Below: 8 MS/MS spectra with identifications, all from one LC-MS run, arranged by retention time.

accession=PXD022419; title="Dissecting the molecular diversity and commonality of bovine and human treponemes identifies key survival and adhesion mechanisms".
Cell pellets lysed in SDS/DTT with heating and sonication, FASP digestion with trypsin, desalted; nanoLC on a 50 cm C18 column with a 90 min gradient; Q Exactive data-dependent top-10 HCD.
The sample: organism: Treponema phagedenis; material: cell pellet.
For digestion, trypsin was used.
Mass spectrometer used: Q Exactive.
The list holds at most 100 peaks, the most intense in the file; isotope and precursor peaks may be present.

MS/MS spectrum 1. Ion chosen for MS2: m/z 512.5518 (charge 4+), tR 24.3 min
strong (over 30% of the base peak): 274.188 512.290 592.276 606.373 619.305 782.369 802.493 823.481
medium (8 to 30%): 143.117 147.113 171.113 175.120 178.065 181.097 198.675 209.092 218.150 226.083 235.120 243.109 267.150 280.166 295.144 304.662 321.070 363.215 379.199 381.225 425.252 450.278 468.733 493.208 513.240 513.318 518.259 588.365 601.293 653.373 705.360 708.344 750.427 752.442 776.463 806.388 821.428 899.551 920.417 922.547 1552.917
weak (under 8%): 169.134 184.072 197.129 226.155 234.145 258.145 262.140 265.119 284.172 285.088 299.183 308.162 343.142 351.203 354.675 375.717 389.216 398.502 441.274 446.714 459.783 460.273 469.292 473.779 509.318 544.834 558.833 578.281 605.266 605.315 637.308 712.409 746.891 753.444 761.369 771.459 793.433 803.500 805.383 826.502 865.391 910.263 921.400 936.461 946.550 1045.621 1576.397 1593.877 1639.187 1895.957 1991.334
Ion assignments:
y1 +K 147.113
y2 +H 284.172
y3 +P 381.225
y4 +K 509.318
y5 +P 606.373
y7 +PV 802.493
y8 +P 899.551
y8^2 450.278
y14^2 776.463
y3-H2O 363.215
b2-H2O 209.092
b3-H2O 308.162
b4-H2O 379.199
b8-NH3^2 389.216
b14-H2O^2 712.409
int(AAR) 299.183
y7 M+1 803.500
Peptide matches:
- EPVAVAARPEKPPVPKPHK (confidence 90%)
Precursor error: +2.1 ppm | Precursor neutral mass: 2046.178 Da | Order not fixed by the main ion series: E1-V5, A6-K11, P13-V14
Probable co-eluting peptide: C[Carbamidomethyl]C[Carbamidomethyl]IVGC[Carbamidomethyl]EK, charge 2, m/z 513.22; its peaks: b2 321.070, y4 493.208, y5 592.276, y6 705.360, y7 865.391

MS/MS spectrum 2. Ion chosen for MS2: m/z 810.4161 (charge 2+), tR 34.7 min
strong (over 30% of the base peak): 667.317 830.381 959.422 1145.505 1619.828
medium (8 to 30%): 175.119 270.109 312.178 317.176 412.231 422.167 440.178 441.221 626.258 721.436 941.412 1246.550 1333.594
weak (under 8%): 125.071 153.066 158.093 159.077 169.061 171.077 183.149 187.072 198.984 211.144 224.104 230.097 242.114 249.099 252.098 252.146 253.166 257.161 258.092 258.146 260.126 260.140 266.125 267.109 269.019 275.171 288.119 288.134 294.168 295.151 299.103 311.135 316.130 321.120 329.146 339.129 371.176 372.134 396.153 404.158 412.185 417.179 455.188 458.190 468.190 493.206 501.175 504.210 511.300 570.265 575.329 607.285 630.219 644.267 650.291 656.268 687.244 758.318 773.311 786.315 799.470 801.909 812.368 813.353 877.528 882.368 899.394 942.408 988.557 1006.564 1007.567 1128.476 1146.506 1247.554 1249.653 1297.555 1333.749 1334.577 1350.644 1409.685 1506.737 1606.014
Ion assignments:
y2 +QK 275.171
y3 +H 412.231
y4 +V 511.300
y6 +PL 721.436
y8 +GV 877.528
y9 +E 1006.564
y11 +NE 1249.653
y12 +C[Carbamidomethyl] 1409.685
y13 +P 1506.737
b2 +LP 211.144
b3 +C[Carbamidomethyl] 371.176
b8 899.394
y2-H2O 257.161
y2-NH3 258.146
y9-H2O 988.557
b4-NH3 468.190
b8-NH3 882.368
a2 183.149
precursor-NH3^2 801.909
precursor 1619.828
y9 M+1 1007.567
Peptide matches:
- LPC[Carbamidomethyl]NEEGVPLVHQK (confidence 90%)
Precursor error: +2.4 ppm | Precursor neutral mass: 1618.818 Da | Order not fixed by the main ion series: N4-E5, G7-V8, P9-L10, Q13-K14
Probable co-eluting peptide: EGTSTWEYPEEHR, charge 2, m/z 810.85; its peaks: y1 175.119, b2 187.072, b3 288.119, y2 312.178, y3 441.221, y4 570.265, y5 667.317, y6 830.381, y7 959.422, y8 1145.505, y9 1246.550

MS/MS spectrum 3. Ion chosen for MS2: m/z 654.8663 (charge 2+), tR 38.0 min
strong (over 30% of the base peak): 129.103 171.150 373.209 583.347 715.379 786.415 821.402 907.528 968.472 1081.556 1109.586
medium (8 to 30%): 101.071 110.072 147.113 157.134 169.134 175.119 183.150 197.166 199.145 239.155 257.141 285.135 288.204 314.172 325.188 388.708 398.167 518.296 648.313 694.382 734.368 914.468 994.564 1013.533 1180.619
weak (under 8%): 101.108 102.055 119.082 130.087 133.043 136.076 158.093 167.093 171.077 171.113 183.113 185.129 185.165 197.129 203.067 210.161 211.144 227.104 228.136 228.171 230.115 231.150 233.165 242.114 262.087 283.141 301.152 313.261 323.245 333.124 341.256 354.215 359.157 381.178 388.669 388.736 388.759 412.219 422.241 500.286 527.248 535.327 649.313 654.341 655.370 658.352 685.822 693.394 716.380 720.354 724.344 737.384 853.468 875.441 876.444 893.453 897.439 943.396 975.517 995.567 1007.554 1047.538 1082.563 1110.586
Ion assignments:
y1 +R 175.119
y2 +L 288.204
y4 +TE 518.296
y6 +TD 734.368
y7 +S 821.402
y8 +F 968.472
y9 +I 1081.556
y10 +V 1180.619
b2 +KV 228.171
b3 +I 341.256
y1-NH3 158.093
y4-H2O 500.286
b2-H2O 210.161
b2-NH3 211.144
b3-H2O 323.245
a1 101.108
a3 313.261
imm E 102.055
y9 M+1 1082.563
Peptide matches:
- KVIFSTDTELR (confidence 90%)
Precursor error: +7.3 ppm | Precursor neutral mass: 1307.718 Da | Order not fixed by the main ion series: T6-D7, T8-E9

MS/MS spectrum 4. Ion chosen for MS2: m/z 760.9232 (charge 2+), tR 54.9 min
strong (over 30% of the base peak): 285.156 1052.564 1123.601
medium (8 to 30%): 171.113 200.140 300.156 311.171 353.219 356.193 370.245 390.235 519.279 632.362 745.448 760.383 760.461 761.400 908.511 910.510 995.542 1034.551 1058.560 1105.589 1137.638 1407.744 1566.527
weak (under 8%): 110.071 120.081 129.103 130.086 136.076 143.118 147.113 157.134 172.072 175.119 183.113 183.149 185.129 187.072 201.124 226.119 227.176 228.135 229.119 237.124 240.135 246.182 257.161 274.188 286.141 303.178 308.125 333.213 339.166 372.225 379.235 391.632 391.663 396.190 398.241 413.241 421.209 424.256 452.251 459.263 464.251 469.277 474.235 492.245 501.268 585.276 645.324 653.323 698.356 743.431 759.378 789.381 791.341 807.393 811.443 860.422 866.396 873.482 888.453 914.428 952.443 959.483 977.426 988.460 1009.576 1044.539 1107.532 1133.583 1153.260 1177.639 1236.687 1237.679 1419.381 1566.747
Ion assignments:
y1 +K 147.113
y2 +V 246.182
y3 +S 333.213
y4 +G 390.235
y5 +E 519.279
y6 +L 632.362
y7 +I 745.448
y8 +Y 908.511
y9 +S 995.542
y10 +G 1052.564
y11 +A 1123.601
y12 +I 1236.687
y14 +GN 1407.744
b2 +IG 171.113
b3 +N 285.156
b4 +I 398.241
b5 +A 469.277
y1-H2O 129.103
y1-NH3 130.086
y4-H2O 372.225
y5-H2O 501.268
y10-H2O 1034.551
y11-H2O 1105.589
b5-NH3 452.251
a2 143.118
a3 257.161
a4 370.245
int(IA-CO) 157.134
int(GN) 172.072
int(IA) 185.129
int(NI-CO) 200.140
int(IL) 227.176
int(NI) 228.135
int(GSY) 308.125
int(GNIA) 356.193
int(GSYI) 421.209
imm Y 136.076
Peptide matches:
- IGNIAGSYILEGSVK (confidence 99%)
Precursor error: +4.8 ppm | Precursor neutral mass: 1519.832 Da | Order not fixed by the main ion series: none
Probable co-eluting peptide: DALLLQSVEQM[Oxidation]EK, charge 2, m/z 760.39; its peaks: b2 187.072, b3 300.156, b4 413.241, y7 866.396, y9 1107.532

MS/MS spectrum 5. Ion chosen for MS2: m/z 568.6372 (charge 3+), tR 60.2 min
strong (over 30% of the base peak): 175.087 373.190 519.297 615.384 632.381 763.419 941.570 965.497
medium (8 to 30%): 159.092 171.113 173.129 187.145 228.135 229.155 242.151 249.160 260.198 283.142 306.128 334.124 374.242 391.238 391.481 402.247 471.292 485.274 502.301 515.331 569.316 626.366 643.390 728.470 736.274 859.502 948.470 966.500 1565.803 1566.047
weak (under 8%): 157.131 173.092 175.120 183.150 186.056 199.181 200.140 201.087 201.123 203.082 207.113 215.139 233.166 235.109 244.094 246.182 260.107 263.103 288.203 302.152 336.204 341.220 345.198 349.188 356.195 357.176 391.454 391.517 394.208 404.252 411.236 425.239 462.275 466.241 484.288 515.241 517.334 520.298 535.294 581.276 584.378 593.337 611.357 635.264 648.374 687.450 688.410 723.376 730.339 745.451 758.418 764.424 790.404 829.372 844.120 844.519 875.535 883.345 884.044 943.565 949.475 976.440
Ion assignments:
y2 +VK 246.182
y4 +GA 374.242
y5 +Q 502.301
y6 +L 615.384
y7 +L 728.470
y8 +F 875.535
b3 +ALG 242.151
b4 +N 356.195
b9 829.372
b10 +F 976.440
y2-NH3 229.155
y5-NH3 485.274
y14-NH3^2 723.376
Peptide matches:
- ALGNETGADFLLQGAVK (confidence 99%)
Precursor error: +0.5 ppm | Precursor neutral mass: 1702.890 Da | Order not fixed by the main ion series: A1-G3, E5-D9, G14-A15, V16-K17
Probable co-eluting peptide: AVWM[Oxidation]LGAMLK, charge 2, m/z 568.30; its peaks: b2 171.113, y2 260.198, y3 391.238, y4 462.275, y5 519.297, y6 632.381, y8 965.497

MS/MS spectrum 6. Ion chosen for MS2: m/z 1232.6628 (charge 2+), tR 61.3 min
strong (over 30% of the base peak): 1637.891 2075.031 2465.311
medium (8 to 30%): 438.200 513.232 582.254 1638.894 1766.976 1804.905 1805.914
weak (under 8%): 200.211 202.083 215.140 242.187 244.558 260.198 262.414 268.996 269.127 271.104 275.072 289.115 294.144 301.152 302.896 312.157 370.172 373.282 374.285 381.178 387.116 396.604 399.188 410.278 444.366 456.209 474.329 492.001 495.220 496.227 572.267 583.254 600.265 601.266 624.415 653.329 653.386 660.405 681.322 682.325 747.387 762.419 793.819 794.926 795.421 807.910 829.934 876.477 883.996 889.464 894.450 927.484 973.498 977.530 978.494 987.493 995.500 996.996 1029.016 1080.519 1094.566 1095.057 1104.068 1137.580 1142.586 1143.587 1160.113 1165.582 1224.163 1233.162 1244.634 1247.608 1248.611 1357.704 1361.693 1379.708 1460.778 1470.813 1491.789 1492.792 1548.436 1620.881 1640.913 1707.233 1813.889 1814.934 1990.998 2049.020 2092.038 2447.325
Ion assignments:
y2 +LK 260.198
y3 +L 373.282
y4 +T 474.329
y5 +W 660.405
y7 +SE 876.477
y9 +HE 1142.586
y14 1637.891
b3 +[Gln->pyro-Glu]-QSI 312.157
b4 +S 399.188
b5 +G 456.209
b6 +G 513.232
b7 +S 600.265
b16^2 794.926
b18 +SE 1804.905
b19 +W 1990.998
b20 +T 2092.038
y2-H2O 242.187
y13-NH3^2 762.419
y14-NH3 1620.881
b3-H2O 294.144
b4-H2O 381.178
b5-H2O 438.200
b6-H2O 495.220
b7-H2O 582.254
b8-H2O 681.322
b11-NH3 978.494
b17-NH3^2 829.934
b18-NH3^2 894.450
b19-NH3^2 987.493
b20-NH3 2075.031
b21-NH3^2 1094.566
a7 572.267
precursor-NH3^2 1224.163
int(SGG) 202.083
int(LT) 215.140
int(SGGS) 289.115
int(GGSV) 301.152
int(KPAL) 410.278
b6-H2O M+1 496.227
b7-H2O M+1 583.254
b7 M+1 601.266
b8-H2O M+1 682.325
y14 M+1 1638.894
b18 M+1 1805.914
Peptide matches:
- [Gln->pyro-Glu]-QSISGGSVKPALLTHESEWTLLK (confidence 99%)
Precursor error: +4.1 ppm | Precursor neutral mass: 2463.311 Da | Order not fixed by the main ion series: Q1-I3, V8-K9, P10-T14, H15-E16, S17-E18, L22-K23

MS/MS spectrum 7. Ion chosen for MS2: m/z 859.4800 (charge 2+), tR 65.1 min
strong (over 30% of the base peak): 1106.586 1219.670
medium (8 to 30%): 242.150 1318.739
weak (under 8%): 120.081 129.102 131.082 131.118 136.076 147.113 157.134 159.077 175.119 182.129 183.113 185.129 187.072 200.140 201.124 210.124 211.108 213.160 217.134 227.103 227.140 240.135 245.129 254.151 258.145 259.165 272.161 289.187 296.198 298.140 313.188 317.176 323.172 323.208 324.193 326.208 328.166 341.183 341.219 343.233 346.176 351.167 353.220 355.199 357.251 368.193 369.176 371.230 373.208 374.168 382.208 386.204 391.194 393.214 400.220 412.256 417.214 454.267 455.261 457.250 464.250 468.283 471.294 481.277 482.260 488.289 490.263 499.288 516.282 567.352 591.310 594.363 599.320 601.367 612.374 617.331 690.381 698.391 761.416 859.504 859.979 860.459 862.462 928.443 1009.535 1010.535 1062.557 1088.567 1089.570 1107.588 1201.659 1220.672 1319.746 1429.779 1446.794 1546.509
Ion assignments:
y1 +R 175.119
y3 +SE 391.194
y4 +V 490.263
y5 +T 591.310
y6 +V 690.381
y7 +A 761.416
y8 +T 862.462
y9 +F 1009.535
y10 +P 1106.586
y11 +L 1219.670
y12 +V 1318.739
y13 +Q 1446.794
b2 +SA 159.077
b3 +I 272.161
b4 +Q 400.220
b5 +V 499.288
b6 +L 612.374
y3-NH3 374.168
y10-H2O 1088.567
y11-H2O 1201.659
y13-NH3 1429.779
b3-H2O 254.151
b4-H2O 382.208
b5-H2O 481.277
b5-NH3 482.260
b6-H2O 594.363
a2 131.082
a5 471.294
int(AI-CO) 157.134
int(VT-H2O) 183.113
int(AI) 185.129
int(VT) 201.124
int(VL) 213.160
int(PF-CO) 217.134
int(IQ) 242.150
int(PF) 245.129
int(AIQ) 313.188
int(PFT-H2O) 328.166
int(IQV) 341.219
int(PFT) 346.176
int(AVTV) 371.230
int(TAVT) 373.208
int(AIQV) 412.256
int(PFTA) 417.214
int(PFTAV) 516.282
int(PFTAVT) 617.331
imm F 120.081
y9 M+1 1010.535
y10-H2O M+1 1089.570
y10 M+1 1107.588
y11 M+1 1220.672
y12 M+1 1319.746
Peptide matches:
- SAIQVLPFTAVTVSER (confidence 99%)
Precursor error: +2.6 ppm | Precursor neutral mass: 1716.945 Da | Order not fixed by the main ion series: S1-A2, S14-E15

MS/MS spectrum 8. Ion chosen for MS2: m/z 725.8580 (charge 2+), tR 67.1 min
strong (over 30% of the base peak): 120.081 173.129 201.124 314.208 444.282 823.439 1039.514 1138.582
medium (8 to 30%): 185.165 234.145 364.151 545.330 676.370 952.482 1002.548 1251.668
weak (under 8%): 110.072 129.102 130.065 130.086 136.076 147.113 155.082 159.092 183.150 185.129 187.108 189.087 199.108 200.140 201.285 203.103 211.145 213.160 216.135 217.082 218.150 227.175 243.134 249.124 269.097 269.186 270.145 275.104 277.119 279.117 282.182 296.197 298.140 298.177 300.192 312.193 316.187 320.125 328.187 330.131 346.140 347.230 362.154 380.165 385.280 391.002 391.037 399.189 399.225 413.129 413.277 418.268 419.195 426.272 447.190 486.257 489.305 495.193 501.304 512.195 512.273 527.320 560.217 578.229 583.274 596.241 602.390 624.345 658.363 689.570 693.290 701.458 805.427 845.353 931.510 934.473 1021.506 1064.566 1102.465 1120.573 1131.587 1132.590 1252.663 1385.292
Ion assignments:
y1 +K 147.113
y2 +A 218.150
y4 +SI 418.268
y5 +A 489.305
y6 +I 602.390
y7 +V 701.458
y9 +DD 931.510
y10 +A 1002.548
y11 +E 1131.587
b3 +DGF 320.125
y1-H2O 129.102
y1-NH3 130.086
y2-H2O 200.140
y2-NH3 201.124
y3-NH3 314.208
b11-H2O 1102.465
int(DVI) 328.187
int(DDV) 330.131
int(DVIA) 399.225
imm F 120.081
y11 M+1 1132.590
Peptide matches:
- DGFEADDVIASIAK (confidence 99%)
Precursor error: +1.9 ppm | Precursor neutral mass: 1449.701 Da | Order not fixed by the main ion series: D1-F3, S11-I12
Probable co-eluting peptide: SLLVSEFMTPISK, charge 2, m/z 726.40; its peaks: y2 234.145, y3 347.230, b4 413.277, y4 444.282, y5 545.330, y6 676.370, y7 823.439, y8 952.482, y9 1039.514, y10 1138.582, y11 1251.668